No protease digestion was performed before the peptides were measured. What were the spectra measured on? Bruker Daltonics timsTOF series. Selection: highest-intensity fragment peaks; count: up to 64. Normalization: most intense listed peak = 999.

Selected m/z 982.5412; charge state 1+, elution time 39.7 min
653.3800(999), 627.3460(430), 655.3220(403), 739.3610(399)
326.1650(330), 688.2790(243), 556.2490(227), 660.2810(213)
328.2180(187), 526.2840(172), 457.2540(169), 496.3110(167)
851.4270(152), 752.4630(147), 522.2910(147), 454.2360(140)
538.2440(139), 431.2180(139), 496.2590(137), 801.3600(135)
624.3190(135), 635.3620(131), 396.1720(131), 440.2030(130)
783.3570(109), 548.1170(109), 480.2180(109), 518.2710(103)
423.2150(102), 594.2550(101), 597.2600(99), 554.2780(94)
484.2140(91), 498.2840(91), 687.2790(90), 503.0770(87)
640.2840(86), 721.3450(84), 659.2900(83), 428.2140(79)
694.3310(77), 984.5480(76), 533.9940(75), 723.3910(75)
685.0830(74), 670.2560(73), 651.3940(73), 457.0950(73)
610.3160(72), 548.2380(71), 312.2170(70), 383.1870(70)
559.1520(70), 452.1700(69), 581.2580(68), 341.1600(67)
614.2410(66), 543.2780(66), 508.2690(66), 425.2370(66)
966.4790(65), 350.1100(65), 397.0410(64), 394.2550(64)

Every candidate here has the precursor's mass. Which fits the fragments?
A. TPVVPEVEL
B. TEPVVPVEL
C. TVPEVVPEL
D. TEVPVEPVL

Choice D, TEVPVEPVL. Matched b and y ions stand at 1 for A, 4 for B, 3 for C and 7 for D.

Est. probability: 99%
Fragment matches: 326.17 (internal-EVP), 328.22 (y3), 423.22 (internal-PVEP), 425.24 (internal-EVPV), 457.25 (y4), 498.28 (a5), 508.27 (b5-18), 522.29 (internal-PVEPV), 526.28 (b5), 635.36 (y6-18), 653.38 (y6), 655.32 (b6), 752.46 (y7), 851.43 (b8)